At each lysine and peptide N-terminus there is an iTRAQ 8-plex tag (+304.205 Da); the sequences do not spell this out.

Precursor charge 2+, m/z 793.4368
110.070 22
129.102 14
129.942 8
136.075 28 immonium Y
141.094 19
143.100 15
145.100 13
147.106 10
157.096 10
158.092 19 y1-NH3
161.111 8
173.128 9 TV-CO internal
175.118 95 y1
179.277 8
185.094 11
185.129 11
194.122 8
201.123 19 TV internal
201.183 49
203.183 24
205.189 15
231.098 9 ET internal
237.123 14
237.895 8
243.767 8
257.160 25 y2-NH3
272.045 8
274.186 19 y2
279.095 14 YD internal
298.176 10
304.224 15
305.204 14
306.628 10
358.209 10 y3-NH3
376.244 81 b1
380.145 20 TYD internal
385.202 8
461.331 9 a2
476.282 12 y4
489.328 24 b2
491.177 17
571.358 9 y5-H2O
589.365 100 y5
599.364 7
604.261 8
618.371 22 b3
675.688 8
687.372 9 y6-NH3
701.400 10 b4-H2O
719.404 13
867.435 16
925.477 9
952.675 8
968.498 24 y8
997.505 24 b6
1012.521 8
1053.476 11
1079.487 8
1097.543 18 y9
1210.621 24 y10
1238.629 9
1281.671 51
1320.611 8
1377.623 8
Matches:
#1 ALETYDLTTVR [very high]
Modified residues: only the fixed ones | Chemical formula: C63[13C]7H116N17[15N]O23 | Monoisotopic mass: 1584.8666 Da | Error: -4.8 ppm | Explained intensity: 55% | Cleavages seen: 7 of 10 | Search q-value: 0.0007 | Protein match: asparagine synthase (glutamine-hydrolyzing) (PTTT1_LOCUS26510, A0A8J9X5K3) | Location: 99-109 | Taxon: Phaeodactylum tricornutum | Observed mass: 1584.859 Da

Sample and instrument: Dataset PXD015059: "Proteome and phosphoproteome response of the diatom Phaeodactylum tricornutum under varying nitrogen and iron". The sample comes from Phaeodactylum tricornutum. The digest was prepared with trypsin. Data acquired on LTQ Orbitrap Velos.